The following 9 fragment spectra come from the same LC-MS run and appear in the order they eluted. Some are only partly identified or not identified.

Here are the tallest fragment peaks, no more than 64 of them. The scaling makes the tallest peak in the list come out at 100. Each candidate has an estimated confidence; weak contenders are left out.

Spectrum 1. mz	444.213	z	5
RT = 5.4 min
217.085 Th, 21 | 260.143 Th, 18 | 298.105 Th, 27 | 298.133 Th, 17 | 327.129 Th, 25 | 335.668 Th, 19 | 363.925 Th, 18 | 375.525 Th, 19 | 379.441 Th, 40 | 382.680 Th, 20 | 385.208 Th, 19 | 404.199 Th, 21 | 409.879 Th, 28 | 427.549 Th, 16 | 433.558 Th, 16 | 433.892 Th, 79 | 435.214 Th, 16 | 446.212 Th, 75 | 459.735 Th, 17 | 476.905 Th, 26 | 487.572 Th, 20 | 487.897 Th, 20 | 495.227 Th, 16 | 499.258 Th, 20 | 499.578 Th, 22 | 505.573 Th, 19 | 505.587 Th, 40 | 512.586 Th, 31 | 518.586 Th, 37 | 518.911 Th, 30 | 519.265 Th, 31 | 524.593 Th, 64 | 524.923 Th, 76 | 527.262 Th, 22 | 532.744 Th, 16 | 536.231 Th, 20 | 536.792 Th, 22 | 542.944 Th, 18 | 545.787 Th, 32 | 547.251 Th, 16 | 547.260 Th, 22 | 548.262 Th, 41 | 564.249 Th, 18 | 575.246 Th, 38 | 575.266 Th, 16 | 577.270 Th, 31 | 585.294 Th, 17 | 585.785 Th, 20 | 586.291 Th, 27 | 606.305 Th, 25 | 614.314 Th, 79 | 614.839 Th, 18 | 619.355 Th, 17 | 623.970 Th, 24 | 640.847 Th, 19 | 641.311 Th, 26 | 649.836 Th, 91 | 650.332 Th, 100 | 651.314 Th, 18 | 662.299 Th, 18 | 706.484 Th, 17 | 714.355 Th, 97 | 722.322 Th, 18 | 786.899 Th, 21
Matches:
1. KMADEAGSEAHREGETRNTK, secure
Theoretical neutral mass: 2216.0240 Da
What each peak is:
650.332: y11^2+ iso1
714.355: y12^2+
649.836: y11^2+
614.314: y10^2+
524.923: y14^3+ iso1
446.212: b4
524.593: y14^3+
548.262: y15^3+
505.587: y13^3+
575.246: b5
545.787: y9^2+
409.879: y10^3+
641.311: y11-NH3^2+
547.260: a5
564.249: b11^2+
260.143: b2
619.355: y5
433.558: y11^3+

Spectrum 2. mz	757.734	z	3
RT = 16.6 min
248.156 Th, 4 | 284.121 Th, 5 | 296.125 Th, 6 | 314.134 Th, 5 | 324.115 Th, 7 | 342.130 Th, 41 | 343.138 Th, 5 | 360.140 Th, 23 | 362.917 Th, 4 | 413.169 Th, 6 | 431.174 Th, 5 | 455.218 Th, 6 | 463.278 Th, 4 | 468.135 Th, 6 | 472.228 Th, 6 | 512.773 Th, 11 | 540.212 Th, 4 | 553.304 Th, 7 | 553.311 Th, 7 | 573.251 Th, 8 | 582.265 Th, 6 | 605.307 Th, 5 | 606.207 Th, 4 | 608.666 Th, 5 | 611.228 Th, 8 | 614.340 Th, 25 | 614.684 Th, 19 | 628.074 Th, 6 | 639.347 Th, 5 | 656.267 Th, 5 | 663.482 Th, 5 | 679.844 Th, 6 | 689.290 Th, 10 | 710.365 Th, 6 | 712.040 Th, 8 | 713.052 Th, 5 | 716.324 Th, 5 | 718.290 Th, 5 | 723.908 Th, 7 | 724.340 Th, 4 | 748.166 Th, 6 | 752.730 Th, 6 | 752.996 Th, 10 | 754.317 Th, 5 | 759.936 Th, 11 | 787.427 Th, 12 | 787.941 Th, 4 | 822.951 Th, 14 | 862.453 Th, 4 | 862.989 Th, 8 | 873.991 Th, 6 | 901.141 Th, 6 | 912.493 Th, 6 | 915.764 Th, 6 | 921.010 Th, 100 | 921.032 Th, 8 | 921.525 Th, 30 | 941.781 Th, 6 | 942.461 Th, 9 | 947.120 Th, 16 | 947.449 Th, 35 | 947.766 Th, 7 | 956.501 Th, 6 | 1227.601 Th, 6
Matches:
1. [+42.0106]-SETAPVAQAASTATEKPAAAKKT, probable
Theoretical neutral mass: 2270.1754 Da
What each peak is:
921.010: y19^2+
342.130: b3-H2O
360.140: b3
822.951: y17^2+
787.427: y16^2+
912.493: y19-NH3^2+
413.169: b4-H2O
1227.601: b13
431.174: b4
248.156: y2
463.278: y9-H2O^2+

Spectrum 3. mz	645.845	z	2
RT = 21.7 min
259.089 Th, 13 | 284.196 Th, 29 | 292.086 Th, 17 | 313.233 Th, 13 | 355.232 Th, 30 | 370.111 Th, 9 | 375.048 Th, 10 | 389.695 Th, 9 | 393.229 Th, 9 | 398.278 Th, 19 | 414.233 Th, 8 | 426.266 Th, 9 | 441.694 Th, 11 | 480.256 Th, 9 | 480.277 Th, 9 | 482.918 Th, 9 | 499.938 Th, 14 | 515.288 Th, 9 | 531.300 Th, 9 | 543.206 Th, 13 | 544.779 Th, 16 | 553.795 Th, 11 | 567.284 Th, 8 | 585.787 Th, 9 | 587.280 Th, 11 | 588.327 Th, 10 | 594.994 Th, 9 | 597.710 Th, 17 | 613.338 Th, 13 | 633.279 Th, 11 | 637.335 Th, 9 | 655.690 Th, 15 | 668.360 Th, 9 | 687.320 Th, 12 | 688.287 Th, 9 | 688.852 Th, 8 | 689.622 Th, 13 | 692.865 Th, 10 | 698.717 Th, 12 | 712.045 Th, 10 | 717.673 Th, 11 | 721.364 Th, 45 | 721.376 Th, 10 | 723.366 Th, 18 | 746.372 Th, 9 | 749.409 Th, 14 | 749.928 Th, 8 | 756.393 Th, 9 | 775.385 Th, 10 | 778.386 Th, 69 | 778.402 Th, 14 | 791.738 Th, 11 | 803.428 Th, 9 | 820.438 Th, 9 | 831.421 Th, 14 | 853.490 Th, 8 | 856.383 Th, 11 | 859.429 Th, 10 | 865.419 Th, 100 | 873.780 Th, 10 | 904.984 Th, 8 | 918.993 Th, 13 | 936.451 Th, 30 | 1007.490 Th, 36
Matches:
1. LAVAASGPGSSFRA, secure
Theoretical neutral mass: 1289.6728 Da
What each peak is:
865.419: y9
778.386: y8
721.364: y7
1007.490: y11
355.232: b4
936.451: y10
284.196: b3
398.278: a5
544.779: y12-H2O^2+
389.695: y8^2+
426.266: b5
393.229: y3
480.256: y4
637.335: p-NH3^2+
567.284: y5

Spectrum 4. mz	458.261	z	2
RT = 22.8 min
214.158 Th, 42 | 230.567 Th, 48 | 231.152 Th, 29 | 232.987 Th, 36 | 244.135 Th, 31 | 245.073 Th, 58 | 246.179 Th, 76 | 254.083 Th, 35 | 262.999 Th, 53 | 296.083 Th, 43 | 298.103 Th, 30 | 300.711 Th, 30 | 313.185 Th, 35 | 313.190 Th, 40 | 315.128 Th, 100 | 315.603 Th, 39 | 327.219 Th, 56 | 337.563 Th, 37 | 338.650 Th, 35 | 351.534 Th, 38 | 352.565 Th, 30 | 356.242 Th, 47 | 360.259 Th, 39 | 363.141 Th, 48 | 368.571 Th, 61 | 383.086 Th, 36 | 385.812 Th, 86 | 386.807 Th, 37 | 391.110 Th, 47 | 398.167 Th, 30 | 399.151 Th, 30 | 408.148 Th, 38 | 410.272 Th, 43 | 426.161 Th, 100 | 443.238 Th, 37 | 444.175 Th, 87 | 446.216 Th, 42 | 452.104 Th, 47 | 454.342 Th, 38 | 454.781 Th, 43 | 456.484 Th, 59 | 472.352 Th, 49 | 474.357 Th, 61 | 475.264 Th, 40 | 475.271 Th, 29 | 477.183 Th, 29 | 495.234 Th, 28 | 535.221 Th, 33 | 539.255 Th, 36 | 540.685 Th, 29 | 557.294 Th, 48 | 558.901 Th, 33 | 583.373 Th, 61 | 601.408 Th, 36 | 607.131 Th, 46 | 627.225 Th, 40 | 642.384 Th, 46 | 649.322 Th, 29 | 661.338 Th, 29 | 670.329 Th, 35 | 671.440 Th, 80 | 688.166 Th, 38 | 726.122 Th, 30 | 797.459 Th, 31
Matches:
1. EDAQILKV, probable
Theoretical neutral mass: 914.5073 Da
What each peak is:
315.128: int. DAQ
426.161: b4-H2O
444.175: b4
671.440: y6
246.179: y2
583.373: y5-NH3
245.073: b2
472.352: y4
539.255: b5-H2O
313.185: int. AQI
670.329: b6
298.103: b3-H2O
300.711: y5^2+

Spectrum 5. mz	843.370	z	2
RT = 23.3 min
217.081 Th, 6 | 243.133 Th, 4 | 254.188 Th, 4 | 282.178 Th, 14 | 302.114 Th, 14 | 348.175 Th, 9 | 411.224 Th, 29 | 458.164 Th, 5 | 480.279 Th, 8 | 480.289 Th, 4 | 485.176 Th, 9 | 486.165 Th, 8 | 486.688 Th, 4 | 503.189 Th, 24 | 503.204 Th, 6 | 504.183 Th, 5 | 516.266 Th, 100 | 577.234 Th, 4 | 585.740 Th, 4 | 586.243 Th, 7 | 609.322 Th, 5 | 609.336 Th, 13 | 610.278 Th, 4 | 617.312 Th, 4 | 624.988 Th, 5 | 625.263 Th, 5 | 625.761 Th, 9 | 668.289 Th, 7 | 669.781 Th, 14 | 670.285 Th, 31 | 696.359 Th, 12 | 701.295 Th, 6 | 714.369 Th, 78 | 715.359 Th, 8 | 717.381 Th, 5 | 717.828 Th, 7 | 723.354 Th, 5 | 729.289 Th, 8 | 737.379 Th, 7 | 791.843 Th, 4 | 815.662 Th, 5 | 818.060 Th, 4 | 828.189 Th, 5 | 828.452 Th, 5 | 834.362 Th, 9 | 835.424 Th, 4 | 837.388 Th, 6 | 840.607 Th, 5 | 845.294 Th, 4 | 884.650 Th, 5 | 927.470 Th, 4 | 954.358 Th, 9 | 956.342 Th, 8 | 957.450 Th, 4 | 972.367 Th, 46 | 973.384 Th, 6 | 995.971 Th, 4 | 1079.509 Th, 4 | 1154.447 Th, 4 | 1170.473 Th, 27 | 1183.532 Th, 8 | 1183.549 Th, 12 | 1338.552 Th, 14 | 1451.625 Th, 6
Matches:
1. WDSNPEDQPTPAIES, secure
Theoretical neutral mass: 1684.7217 Da
What each peak is:
516.266: y5
714.369: y7
972.367: b8
411.224: int. PAIE
1170.473: b10
503.189: b4
302.114: b2
1338.552: b12
1183.549: y11
696.359: y7-H2O
348.175: y3
485.176: b4-H2O
834.362: p-H2O^2+
954.358: b8-H2O
480.279: int. PTPAI
729.289: b6
486.165: b4-NH3
668.289: int. PEDQPT
217.081: y2-H2O
1451.625: b13
609.322: int. PTPAIE
243.133: int. IE
617.312: y6
957.450: y9

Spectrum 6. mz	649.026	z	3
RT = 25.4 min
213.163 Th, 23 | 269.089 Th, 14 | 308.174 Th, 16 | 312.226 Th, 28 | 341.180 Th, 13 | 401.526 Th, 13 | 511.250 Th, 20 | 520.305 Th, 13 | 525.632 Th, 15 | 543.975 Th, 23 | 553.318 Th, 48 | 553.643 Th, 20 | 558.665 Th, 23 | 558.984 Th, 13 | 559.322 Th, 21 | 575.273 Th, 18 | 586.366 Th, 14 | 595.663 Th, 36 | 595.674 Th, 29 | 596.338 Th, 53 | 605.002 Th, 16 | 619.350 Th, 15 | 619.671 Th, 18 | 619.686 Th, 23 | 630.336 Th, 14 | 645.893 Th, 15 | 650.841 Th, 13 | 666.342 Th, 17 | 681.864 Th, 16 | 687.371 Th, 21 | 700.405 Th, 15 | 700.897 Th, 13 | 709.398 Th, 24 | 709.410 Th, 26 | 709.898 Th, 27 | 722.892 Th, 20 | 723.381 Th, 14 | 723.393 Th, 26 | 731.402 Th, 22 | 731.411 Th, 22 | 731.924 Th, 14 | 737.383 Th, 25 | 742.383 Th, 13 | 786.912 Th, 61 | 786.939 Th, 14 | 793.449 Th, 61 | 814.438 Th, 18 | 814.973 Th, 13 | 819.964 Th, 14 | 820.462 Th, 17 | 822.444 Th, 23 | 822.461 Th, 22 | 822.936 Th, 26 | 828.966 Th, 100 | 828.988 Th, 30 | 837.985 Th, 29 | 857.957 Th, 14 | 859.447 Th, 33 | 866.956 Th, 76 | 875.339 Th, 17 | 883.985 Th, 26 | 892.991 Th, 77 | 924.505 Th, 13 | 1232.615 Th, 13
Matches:
1. VIVLGHHLGKDFTPAAQAA, probable
Theoretical neutral mass: 1944.0581 Da
What each peak is:
828.966: b16^2+
892.991: b17^2+
866.956: y17^2+
793.449: b15^2+
312.226: b3
709.898: b13^2+ iso1
883.985: b17-H2O^2+
709.398: b13^2+
213.163: b2
511.250: y6-NH3
820.462: b16-NH3^2+
700.405: b13-H2O^2+
819.964: b16-H2O^2+
857.957: y17-H2O^2+
723.381: y14-H2O^2+
341.180: int. TPAA
700.897: b13-NH3^2+

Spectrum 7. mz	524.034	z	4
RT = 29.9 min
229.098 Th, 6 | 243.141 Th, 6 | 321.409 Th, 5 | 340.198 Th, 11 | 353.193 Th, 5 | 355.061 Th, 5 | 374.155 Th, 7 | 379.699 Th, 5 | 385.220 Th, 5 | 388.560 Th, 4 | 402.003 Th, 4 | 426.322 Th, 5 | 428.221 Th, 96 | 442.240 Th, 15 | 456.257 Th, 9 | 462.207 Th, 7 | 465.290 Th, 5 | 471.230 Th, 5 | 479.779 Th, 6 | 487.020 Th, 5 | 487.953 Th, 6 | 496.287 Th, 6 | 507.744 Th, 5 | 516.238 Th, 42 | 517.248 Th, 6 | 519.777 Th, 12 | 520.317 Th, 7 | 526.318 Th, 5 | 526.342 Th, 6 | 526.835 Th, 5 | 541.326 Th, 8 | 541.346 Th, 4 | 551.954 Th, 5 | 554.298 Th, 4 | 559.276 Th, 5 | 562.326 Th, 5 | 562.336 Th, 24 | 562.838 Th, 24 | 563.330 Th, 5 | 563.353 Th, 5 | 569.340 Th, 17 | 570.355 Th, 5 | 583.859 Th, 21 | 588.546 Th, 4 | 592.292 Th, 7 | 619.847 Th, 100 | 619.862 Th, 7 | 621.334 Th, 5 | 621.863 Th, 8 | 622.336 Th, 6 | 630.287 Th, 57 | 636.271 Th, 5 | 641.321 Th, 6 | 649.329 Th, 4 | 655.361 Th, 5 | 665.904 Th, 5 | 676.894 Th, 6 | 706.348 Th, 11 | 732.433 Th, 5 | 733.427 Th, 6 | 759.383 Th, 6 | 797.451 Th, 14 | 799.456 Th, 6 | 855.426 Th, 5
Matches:
1. DIRALLDIGRDPKNPRED, secure
Theoretical neutral mass: 2092.1025 Da
What each peak is:
619.847: b11^2+
428.221: y7^2+
630.287: y5
516.238: y4
562.336: b10^2+
562.838: b10^2+ iso1
569.340: b5
442.240: int. DIGR
797.451: b7
519.777: p-NH3^4+
706.348: y12^2+
340.198: int. PKN
456.257: b4
592.292: y10^2+
622.336: y16^3+
379.699: y6^2+
732.433: b13^2+
385.220: b3
471.230: y12^3+
855.426: y7
541.346: a5

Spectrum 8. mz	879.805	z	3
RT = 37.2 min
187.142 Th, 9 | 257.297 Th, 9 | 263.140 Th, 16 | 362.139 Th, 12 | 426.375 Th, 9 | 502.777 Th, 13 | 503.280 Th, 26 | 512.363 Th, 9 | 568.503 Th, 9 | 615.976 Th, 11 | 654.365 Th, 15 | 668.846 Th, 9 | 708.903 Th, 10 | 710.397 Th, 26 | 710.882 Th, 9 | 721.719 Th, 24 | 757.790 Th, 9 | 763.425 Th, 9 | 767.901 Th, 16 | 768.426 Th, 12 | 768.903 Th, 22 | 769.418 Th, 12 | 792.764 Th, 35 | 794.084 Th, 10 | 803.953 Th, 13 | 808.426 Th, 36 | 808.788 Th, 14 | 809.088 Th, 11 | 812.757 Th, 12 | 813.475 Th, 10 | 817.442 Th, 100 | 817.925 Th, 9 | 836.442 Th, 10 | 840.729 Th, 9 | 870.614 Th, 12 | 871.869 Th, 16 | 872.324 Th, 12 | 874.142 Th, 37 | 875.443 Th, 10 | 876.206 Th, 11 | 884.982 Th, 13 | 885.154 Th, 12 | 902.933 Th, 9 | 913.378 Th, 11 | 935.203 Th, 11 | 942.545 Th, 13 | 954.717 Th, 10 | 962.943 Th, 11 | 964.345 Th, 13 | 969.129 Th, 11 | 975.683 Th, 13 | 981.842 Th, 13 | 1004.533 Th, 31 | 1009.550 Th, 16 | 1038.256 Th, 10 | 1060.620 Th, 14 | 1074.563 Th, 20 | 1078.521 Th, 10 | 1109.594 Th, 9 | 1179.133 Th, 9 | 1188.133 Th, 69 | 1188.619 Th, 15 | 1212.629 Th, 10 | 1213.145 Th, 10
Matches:
1. TLPHPNLHGPEILDVPSTVQKTPF, uncertain
What each peak is:
817.442: b15^2+
1188.133: b22^2+
874.142: p-NH3^3+
808.426: b15-H2O^2+
1004.533: y9
710.397: b13^2+
1009.550: b19^2+
767.901: b14^2+
263.140: y2
502.777: y9^2+
1179.133: b22-H2O^2+
187.142: a2

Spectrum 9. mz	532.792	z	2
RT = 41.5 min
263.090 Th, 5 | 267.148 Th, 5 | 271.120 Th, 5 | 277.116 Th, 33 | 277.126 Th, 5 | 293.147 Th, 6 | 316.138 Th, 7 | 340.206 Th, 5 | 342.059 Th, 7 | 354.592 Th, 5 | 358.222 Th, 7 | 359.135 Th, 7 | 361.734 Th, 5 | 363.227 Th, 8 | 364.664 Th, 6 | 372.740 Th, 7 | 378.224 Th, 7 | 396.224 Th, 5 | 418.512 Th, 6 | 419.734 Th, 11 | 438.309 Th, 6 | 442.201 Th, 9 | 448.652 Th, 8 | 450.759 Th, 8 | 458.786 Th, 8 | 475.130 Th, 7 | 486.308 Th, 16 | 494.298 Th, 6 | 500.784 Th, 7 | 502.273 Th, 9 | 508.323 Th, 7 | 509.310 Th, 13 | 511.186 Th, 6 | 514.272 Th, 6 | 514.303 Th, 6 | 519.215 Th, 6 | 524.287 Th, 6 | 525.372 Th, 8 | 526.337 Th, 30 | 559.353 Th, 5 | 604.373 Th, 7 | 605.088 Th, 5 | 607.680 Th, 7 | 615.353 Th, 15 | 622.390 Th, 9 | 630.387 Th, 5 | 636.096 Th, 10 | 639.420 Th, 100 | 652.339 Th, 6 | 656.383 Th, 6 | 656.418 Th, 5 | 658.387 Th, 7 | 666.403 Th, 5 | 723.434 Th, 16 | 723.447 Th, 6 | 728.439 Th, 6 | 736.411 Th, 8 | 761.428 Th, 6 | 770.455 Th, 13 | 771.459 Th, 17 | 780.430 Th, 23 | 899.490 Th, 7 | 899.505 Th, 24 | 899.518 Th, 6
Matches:
1. NGIKLIMEF, secure
Theoretical neutral mass: 1063.5736 Da
What each peak is:
639.420: b6
277.116: y2-H2O
526.337: b5
899.505: b8
780.430: y6
486.308: int. KLIM
509.310: b5-NH3
770.455: b7
622.390: b6-NH3
508.323: b5-H2O
524.287: p-NH3^2+
652.339: y5
267.148: b3-H2O
396.224: b4-NH3

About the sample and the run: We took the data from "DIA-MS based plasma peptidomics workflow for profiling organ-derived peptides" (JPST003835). The sample originates from Mus musculus. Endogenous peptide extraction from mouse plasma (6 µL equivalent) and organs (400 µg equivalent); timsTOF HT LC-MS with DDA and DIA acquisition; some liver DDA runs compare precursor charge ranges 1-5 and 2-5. Experimental condition: material: plasma; extract: endogenous peptide extract. The peptides were measured without protease digestion. Instrument: timsTOF HT.